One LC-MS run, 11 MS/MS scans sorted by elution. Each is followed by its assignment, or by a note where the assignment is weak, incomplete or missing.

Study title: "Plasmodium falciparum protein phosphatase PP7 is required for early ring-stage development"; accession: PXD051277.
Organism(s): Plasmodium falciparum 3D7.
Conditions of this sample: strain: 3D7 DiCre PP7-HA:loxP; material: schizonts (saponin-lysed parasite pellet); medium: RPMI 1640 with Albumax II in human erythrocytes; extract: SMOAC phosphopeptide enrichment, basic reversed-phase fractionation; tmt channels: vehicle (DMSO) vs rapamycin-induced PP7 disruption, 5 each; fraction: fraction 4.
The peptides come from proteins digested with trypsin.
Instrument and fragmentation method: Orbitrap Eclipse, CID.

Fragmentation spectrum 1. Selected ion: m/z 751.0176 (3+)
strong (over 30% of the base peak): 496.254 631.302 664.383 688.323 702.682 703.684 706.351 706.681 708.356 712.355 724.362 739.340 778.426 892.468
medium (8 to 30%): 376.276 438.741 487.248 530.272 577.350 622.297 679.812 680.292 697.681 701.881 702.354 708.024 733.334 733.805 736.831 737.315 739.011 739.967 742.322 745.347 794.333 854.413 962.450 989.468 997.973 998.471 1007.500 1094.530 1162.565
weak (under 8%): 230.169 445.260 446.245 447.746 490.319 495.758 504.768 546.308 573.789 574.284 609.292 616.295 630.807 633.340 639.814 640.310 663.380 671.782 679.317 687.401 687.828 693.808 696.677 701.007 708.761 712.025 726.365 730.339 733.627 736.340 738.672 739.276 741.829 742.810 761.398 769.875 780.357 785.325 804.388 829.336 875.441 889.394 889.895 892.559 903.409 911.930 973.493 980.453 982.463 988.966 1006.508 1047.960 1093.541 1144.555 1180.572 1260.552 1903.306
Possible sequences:
1. [TMT6plex]-TNTSSRNS[Phospho]SN[Deamidated]NNSSNK[TMT6plex] | possible
2. [TMT6plex]-TNTSSRN[Deamidated]S[Phospho]SNNNSSNK[TMT6plex] | unlikely
Protein: SNF2 helicase, putative (PF3D7_0624600, C6KT82)
Protein positions: 2648-2663
Taxon: Plasmodium falciparum
Observed mass: 2250.031 Da
Assigned peaks for the leading candidate:
whole tag: 230.169
y1+: 376.276
b6++: 438.741
b2+: 445.260
b7-NH3++: 487.248
y2+: 490.319
b7++: 495.758
b8-H3PO4++: 530.272
b3+: 546.308
b9-H3PO4++: 573.789
y3+: 577.350
b10-H3PO4++: 631.302
b4+: 633.340
y4+: 664.383
b10-NH3++: 671.782
b10++: 680.292
b11-H3PO4++: 688.323
b11++: 737.315
precursor-NH3+++: 745.347
y5-NH3+: 761.398
y5+: 778.426
b12-H2O++: 785.325
b12++: 794.333
y13-H3PO4++: 804.388
b13-NH3++: 829.336
y6-NH3+: 875.441
b15-H3PO4++: 889.394
b15-H3PO4++ M+1: 889.895
y6+: 892.468
y15-H3PO4++: 911.930
b7-NH3+: 973.493
y7+: 1007.500
y8+: 1094.530

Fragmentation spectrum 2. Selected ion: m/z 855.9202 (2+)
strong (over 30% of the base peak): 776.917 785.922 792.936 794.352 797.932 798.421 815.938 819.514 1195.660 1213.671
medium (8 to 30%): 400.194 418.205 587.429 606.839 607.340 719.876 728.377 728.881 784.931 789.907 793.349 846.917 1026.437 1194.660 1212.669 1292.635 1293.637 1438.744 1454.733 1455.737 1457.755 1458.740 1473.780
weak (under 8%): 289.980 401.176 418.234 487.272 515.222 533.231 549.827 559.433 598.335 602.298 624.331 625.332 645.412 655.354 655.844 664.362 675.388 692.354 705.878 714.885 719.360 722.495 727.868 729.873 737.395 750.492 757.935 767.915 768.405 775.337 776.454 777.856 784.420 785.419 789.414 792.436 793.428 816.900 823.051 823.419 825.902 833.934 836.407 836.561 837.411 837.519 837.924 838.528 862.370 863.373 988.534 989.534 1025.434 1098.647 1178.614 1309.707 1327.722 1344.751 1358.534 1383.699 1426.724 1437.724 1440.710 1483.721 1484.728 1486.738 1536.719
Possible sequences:
1. [TMT6plex]-K[TMT6plex]YS[Phospho]PYDNER selected as M+1 | probable
Protein: Uncharacterized protein (PF3D7_0923400, Q8I2S2)
Protein positions: 187-195
Taxon: Plasmodium falciparum
Observed mass: 1709.826 Da (M+1 peak)
Order taken from the database: P4-Y5, N7-R9
Assigned peaks:
y3-H2O+: 400.194
y3-NH3+: 401.176
y3+: 418.205
y4-H2O+: 515.222
y4+: 533.231
a1+: 559.433
b1+: 587.429
a2+: 722.495
b2+: 750.492
y6-H2O+: 775.337
y6+: 793.349
y6+ M+1: 794.352
b3-H3PO4+: 819.514
y7-H3PO4+: 862.370
y7-H3PO4+ M+1: 863.373
y8-H3PO4+: 1025.434
y8-H3PO4+ M+1: 1026.437
b6-H3PO4+: 1194.660
b6-H3PO4+ M+1: 1195.660
b6+: 1292.635
b6+ M+1: 1293.637

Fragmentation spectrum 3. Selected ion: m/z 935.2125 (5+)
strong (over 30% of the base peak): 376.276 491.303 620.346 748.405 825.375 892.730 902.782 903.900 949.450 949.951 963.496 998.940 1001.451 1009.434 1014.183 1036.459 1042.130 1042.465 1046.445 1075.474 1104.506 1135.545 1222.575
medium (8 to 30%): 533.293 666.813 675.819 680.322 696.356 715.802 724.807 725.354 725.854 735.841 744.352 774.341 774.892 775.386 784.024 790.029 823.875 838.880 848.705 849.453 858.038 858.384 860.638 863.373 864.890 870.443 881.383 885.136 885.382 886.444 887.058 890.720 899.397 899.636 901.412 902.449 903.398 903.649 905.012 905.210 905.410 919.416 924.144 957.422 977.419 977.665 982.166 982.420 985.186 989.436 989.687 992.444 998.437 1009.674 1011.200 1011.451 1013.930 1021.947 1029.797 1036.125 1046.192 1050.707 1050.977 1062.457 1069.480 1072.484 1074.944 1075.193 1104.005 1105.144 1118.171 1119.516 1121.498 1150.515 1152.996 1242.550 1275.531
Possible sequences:
1. [TMT6plex]-SFS[Phospho]YSQQSSHVVSFDGHDEHVEQQEQHSGDNTQEDK[TMT6plex] selected as M+1 | possible
2. [TMT6plex]-S[Phospho]FSYSQQSSHVVSFDGHDEHVEQQEQHSGDNTQEDK[TMT6plex] selected as M+1 | unlikely
3. [TMT6plex]-SFSYS[Phospho]QQSSHVVSFDGHDEHVEQQEQHSGDNTQEDK[TMT6plex] selected as M+1 | unlikely
Protein: Parasitophorous vacuolar protein 1 (PF3D7_1129100, Q8II72)
Protein positions: 234-269
Taxon: Plasmodium falciparum
Observed mass: 4671.026 Da (M+1 peak)
Assigned peaks for the leading candidate:
y1+: 376.276
y2+: 491.303
b3-H3PO4+: 533.293
y3+: 620.346
b10-H3PO4++: 675.819
y10++: 680.322
b4-H3PO4+: 696.356
b10-H2O++: 715.802
b10++: 724.807
b11-H3PO4++: 725.354
b11-H3PO4++ M+1: 725.854
y11-NH3++: 735.841
y11++: 744.352
y4+: 748.405
b11++: 774.341
b12-H3PO4++: 774.892
b12++: 823.875
y5+: 849.453
b13-H2O++: 858.384
b21+++: 890.720
y21+++: 892.730
b15-H3PO4++: 949.450
b15-H3PO4++ M+1: 949.951
y6+: 963.496
b15-H2O++: 989.436
y15-H2O++: 992.444
b15++: 998.437
b15++ M+1: 998.940
y15++: 1001.451
b6+: 1009.434
y25+++: 1042.130
y16-NH3++: 1042.465
b18-H3PO4++: 1104.005
b18-H3PO4++ M+1: 1104.506
y17++: 1119.516
y8+: 1135.545
b18++: 1152.996
y9+: 1222.575

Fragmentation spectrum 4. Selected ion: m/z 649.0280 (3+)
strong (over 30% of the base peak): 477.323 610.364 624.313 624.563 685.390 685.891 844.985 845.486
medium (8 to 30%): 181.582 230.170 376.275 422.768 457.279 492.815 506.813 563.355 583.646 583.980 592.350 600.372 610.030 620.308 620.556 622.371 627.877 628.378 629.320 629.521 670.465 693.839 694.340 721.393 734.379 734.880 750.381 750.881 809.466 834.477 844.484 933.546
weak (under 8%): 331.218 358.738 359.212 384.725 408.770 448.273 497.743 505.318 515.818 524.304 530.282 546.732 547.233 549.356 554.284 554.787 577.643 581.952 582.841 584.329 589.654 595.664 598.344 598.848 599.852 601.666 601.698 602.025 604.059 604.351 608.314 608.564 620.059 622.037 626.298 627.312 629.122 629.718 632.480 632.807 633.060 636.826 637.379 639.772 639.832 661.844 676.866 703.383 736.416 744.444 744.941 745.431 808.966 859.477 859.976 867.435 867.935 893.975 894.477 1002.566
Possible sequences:
1. [TMT6plex]-EK[TMT6plex]QS[Phospho]VIEDTK[TMT6plex] selected as M+1 | confident
Protein: Zinc finger protein, putative (PF3D7_1440400, Q8IL66)
Protein positions: 975-984
Taxon: Plasmodium falciparum
Observed mass: 1944.062 Da (M+1 peak)
Order taken from the database: none
Assigned peaks:
whole tag: 230.170
a1+: 331.218
b2++: 358.738
b1+: 359.212
y1+: 376.275
b3++: 422.768
b4-H3PO4++: 457.279
y2+: 477.323
b5-H3PO4++: 506.813
b6-H3PO4++: 563.355
y3+: 592.350
b7-H3PO4++: 627.877
b7-H3PO4++ M+1: 628.378
b7++: 676.866
b8-H3PO4++: 685.390
b8-H3PO4++ M+1: 685.891
y4-H2O+: 703.383
y4+: 721.393
b8++: 734.379
b8++ M+1: 734.880
y9-H3PO4++: 744.444
y9-H3PO4++ M+1: 744.941
y5+: 834.477
y6+: 933.546
y7-H3PO4+: 1002.566

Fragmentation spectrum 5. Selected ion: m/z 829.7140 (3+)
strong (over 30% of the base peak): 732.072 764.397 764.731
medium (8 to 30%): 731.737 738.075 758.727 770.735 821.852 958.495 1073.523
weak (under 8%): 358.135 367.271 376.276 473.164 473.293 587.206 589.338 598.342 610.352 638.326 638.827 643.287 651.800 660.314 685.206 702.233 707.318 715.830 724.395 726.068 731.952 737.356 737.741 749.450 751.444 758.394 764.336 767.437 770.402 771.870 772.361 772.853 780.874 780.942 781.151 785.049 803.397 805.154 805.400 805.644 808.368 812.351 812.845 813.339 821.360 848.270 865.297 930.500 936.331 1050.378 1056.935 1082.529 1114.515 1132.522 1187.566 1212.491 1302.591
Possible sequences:
1. [TMT6plex]-LRSYS[Phospho]T[Phospho]DS[Phospho]MEDK[TMT6plex]K[TMT6plex] | possible
2. [TMT6plex]-LRS[Phospho]YST[Phospho]DS[Phospho]MEDK[TMT6plex]K[TMT6plex] | unlikely
3. [TMT6plex]-LRS[Phospho]YS[Phospho]TDS[Phospho]MEDK[TMT6plex]K[TMT6plex] | unlikely
4. [TMT6plex]-LRSY[Phospho]ST[Phospho]DS[Phospho]MEDK[TMT6plex]K[TMT6plex] | unlikely
Observed mass: 2486.120 Da
Assigned peaks for the leading candidate:
y2++: 367.271
y1+: 376.276
y6-H3PO4++: 589.338
y6++: 638.326
y6++ M+1: 638.827
y8-H3PO4++: 737.356
b4+: 749.450
b7-H3PO4+: 1114.515
b7+: 1212.491

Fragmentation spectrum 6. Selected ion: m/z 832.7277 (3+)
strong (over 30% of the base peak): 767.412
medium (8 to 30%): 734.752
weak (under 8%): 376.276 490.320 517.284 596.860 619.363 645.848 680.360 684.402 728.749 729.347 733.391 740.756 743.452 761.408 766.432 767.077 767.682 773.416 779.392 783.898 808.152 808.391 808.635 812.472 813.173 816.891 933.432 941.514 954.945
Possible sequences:
1. [TMT6plex]-SAEILS[Phospho]ES[Phospho]K[TMT6plex]S[Phospho]FENK[TMT6plex] | probable
Protein: Uncharacterized protein (PF3D7_0932000, C0H583)
Protein positions: 30-43
Taxon: Plasmodium falciparum
Observed mass: 2495.161 Da
Order taken from the database: S1-E3, S6-E7
Assigned peaks:
y1+: 376.276
y2+: 490.320
b3+: 517.284
y6-H3PO4++: 596.860
y3+: 619.363
y6++: 645.848
y7-H3PO4++: 680.360
y7++: 729.347
b9-H3PO4++: 733.391
b5+: 743.452
y4+: 766.432
b6-H3PO4+: 812.472
b10-H3PO4++: 816.891
y5+: 933.432
b7-H3PO4+: 941.514
b12-H3PO4++: 954.945

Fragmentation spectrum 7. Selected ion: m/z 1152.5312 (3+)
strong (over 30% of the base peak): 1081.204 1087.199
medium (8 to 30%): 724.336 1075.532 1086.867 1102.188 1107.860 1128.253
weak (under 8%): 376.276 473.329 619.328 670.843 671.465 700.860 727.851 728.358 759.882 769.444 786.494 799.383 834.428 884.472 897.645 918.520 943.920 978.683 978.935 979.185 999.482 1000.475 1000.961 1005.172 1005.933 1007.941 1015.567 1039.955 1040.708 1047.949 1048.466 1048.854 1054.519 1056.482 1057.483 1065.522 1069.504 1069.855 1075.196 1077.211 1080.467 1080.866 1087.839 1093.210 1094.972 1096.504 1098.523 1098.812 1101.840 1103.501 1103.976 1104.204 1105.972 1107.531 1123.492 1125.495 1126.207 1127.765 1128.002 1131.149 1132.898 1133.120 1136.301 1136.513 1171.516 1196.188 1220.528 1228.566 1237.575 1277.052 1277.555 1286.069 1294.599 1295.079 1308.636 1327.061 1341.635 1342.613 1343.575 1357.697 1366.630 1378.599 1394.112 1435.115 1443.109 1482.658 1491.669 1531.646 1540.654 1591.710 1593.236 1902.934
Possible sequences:
1. [TMT6plex]-SEYDK[TMT6plex]SS[Phospho]YVC[Carbamidomethyl]ELNNNNDDS[Phospho]LLK[TMT6plex] selected as M+1 | possible
2. [TMT6plex]-SEYDK[TMT6plex]S[Phospho]SYVC[Carbamidomethyl]ELNNNNDDS[Phospho]LLK[TMT6plex] selected as M+1 | possible
Protein: Allantoicase domain-containing protein (PF3D7_0729100, C0H4Q1)
Protein positions: 1087-1108
Taxon: Plasmodium falciparum
Observed mass: 3454.572 Da (M+1 peak)
Assigned peaks for the leading candidate:
y1+: 376.276
b7-H3PO4++: 619.328
y4-H3PO4+: 671.465
b8-H3PO4++: 700.860
b4+: 724.336
y4+: 769.444
y5-H3PO4+: 786.494
b9++: 799.383
y5+: 884.472
b11++: 943.920
y7-H3PO4+: 1015.567
b13++: 1057.483
b14-H3PO4++: 1065.522
y7-NH3+: 1096.504
b15++: 1171.516
b17-H2O++: 1277.052
b17-NH3++: 1277.555
b17++: 1286.069
b18-H3PO4++: 1294.599
y9+: 1341.635
b18++: 1343.575
y10-H3PO4+: 1357.697
b21-NH3++: 1531.646

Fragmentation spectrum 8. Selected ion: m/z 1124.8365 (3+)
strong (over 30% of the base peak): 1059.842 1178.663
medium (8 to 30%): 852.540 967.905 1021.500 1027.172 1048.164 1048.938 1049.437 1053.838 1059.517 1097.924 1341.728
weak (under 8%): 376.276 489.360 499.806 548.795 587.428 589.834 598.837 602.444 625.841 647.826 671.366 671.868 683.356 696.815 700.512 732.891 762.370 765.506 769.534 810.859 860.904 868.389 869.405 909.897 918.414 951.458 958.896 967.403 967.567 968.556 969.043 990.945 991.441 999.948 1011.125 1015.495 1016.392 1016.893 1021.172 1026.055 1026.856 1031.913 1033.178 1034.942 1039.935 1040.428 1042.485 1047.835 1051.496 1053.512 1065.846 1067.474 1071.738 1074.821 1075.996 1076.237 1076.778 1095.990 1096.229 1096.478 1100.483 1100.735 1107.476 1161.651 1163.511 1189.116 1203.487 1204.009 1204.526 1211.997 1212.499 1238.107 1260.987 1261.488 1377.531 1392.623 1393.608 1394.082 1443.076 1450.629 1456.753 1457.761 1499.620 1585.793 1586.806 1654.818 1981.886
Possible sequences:
1. [TMT6plex]-K[TMT6plex]LS[Phospho]NDT[Phospho]DNNS[Phospho]EDYPNDSYILK[TMT6plex] | confident
Protein: Zinc finger protein, putative (PF3D7_0409800, Q9U0I8)
Protein positions: 406-426
Taxon: Plasmodium falciparum
Observed mass: 3371.488 Da
Order taken from the database: S3-D5, T6-D7, P14-N15
Assigned peaks:
y1+: 376.276
y2+: 489.360
b5-H3PO4++: 499.806
b5++: 548.795
b1+: 587.428
y8++: 589.834
y3+: 602.444
b7-H3PO4++: 647.826
y9++: 671.366
y9++ M+1: 671.868
b7++: 696.815
b2+: 700.512
y4+: 765.506
b3-H3PO4+: 769.534
b9++: 810.859
y5+: 852.540
y12-NH3++: 868.389
b11-H3PO4++: 909.897
b12-H3PO4++: 967.403
y6+: 967.567
b12-H3PO4++ M+1: 967.905
y14++: 990.945
y14++ M+1: 991.441
b12++: 1016.392
b12++ M+1: 1016.893
y15-NH3++: 1039.935
y15-NH3++ M+1: 1040.428
b13-H3PO4++: 1048.938
b13-H3PO4++ M+1: 1049.437
b13++: 1097.924
y8+: 1178.663
b16-H3PO4++: 1211.997
b16-H3PO4++ M+1: 1212.499
b16++: 1260.987
b16++ M+1: 1261.488
y9+: 1341.728
b18-NH3++: 1377.531
b7+: 1392.623
y10+: 1456.753
y10+ M+1: 1457.761
y11+: 1585.793
y11+ M+1: 1586.806
y12-H3PO4+: 1654.818

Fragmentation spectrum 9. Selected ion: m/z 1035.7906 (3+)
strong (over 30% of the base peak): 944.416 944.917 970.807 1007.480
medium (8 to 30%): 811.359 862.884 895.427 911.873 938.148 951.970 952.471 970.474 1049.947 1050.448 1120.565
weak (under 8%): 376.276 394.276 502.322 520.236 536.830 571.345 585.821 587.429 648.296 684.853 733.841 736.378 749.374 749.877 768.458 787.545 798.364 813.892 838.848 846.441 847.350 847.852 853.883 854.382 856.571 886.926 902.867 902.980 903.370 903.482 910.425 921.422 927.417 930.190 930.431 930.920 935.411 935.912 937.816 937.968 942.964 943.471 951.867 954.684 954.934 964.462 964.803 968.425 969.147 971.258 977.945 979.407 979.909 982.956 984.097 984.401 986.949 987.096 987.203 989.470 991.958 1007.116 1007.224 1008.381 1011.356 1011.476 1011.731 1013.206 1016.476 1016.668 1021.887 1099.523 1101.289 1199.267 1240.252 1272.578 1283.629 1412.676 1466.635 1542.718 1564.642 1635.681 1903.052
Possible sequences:
1. [TMT6plex]-K[TMT6plex]TVS[Phospho]FS[Phospho]S[Phospho]EEEYIPVYQSEER | probable
Protein: Ribosome quality control complex subunit 2 (PF3D7_1202600, A0A144A0J9)
Protein positions: 1658-1677
Taxon: Plasmodium falciparum
Observed mass: 3104.350 Da
Order taken from the database: T2-V3, S4-E8, S17-R20
Assigned peaks:
b3++: 394.276
b5-H3PO4++: 502.322
y4+: 520.236
b6-H3PO4++: 585.821
b1+: 587.429
y5+: 648.296
b8-H3PO4++: 733.841
b3+: 787.545
b9-H3PO4++: 798.364
y6+: 811.359
b9++: 847.350
b9++ M+1: 847.852
b4-H3PO4+: 856.571
b10-H3PO4++: 862.884
b10-H2O++: 902.867
b10-H2O++ M+1: 903.370
y7+: 910.425
b10++: 911.873
b11-H3PO4++: 944.416
b11-H3PO4++ M+1: 944.917
b11-H2O++: 984.401
y8-H2O+: 989.470
y8+: 1007.480
b12++: 1049.947
b12++ M+1: 1050.448
y9+: 1120.565
y10+: 1283.629
y11+: 1412.676
b8+: 1564.642

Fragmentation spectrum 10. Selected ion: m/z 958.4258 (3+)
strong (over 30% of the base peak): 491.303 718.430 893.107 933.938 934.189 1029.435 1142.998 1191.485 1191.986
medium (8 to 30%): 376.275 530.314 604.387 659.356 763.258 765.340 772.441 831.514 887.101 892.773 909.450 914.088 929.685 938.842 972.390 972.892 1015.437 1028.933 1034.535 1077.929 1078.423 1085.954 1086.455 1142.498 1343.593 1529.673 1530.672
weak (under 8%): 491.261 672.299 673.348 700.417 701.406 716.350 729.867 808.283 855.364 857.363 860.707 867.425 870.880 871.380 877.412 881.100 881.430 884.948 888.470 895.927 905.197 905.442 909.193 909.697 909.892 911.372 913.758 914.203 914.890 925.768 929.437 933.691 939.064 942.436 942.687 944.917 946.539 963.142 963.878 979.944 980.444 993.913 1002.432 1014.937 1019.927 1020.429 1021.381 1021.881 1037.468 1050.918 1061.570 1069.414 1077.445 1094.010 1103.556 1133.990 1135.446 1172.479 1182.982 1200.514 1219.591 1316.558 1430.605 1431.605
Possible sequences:
1. [TMT6plex]-SNVELDFS[Phospho]DNVS[Phospho]DDDINIDK[TMT6plex] selected as M+1 | confident
Protein: Rhoptry protein (PF3D7_1466900, Q8IKG8)
Protein positions: 12-31
Taxon: Plasmodium falciparum
Observed mass: 2872.256 Da (M+1 peak)
Order taken from the database: S1-V3, D6-F7, S8-D9, S12-D13
Assigned peaks:
y1+: 376.275
y2+: 491.303
b3+: 530.314
y3+: 604.387
b4+: 659.356
y9++: 672.299
y4-H2O+: 700.417
y4-NH3+: 701.406
y4+: 718.430
y11-H3PO4++: 729.867
b5+: 772.441
y5+: 831.514
y13-H3PO4++: 870.880
y13-H3PO4++ M+1: 871.380
y6+: 946.539
b7+: 1034.535
y15++: 1050.918
y7+: 1061.570
b8-H3PO4+: 1103.556
b9+: 1316.558
y9+: 1343.593
b10+: 1430.605
b10+ M+1: 1431.605
b11+: 1529.673
b11+ M+1: 1530.672

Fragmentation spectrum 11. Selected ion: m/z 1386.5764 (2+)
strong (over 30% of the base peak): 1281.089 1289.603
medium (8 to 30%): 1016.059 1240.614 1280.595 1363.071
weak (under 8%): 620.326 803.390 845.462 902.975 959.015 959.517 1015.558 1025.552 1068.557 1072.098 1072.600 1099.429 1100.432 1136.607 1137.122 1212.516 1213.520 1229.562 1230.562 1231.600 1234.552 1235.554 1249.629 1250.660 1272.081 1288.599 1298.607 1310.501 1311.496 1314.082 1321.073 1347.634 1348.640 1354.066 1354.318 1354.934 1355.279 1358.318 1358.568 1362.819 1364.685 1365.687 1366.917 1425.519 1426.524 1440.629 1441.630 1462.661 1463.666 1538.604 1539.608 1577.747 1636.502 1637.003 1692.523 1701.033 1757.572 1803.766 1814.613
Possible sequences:
1. [TMT6plex]-EFNS[Phospho]NS[Phospho]EIDIS[Phospho]C[Carbamidomethyl]FNNGVK[TMT6plex] | probable
Protein: Uncharacterized protein (PF3D7_0822900, Q8IB63)
Protein positions: 1035-1052
Taxon: Plasmodium falciparum
Observed mass: 2771.138 Da
Order taken from the database: E1-N3, S4-I8, S11-K18
Assigned peaks:
b3+: 620.326
b5-H3PO4+: 803.390
b7-H3PO4+: 1099.429
b7-H3PO4+ M+1: 1100.432
b8-H3PO4+: 1212.516
b8-H3PO4+ M+1: 1213.520
y8+: 1234.552
b8+: 1310.501
b8+ M+1: 1311.496
y9+: 1347.634
y9+ M+1: 1348.640
y10-H3PO4+: 1364.685
y10-H3PO4+ M+1: 1365.687
b9+: 1425.519
b9+ M+1: 1426.524
b10-H3PO4+: 1440.629
b10-H3PO4+ M+1: 1441.630
y10+: 1462.661
b10+: 1538.604
b10+ M+1: 1539.608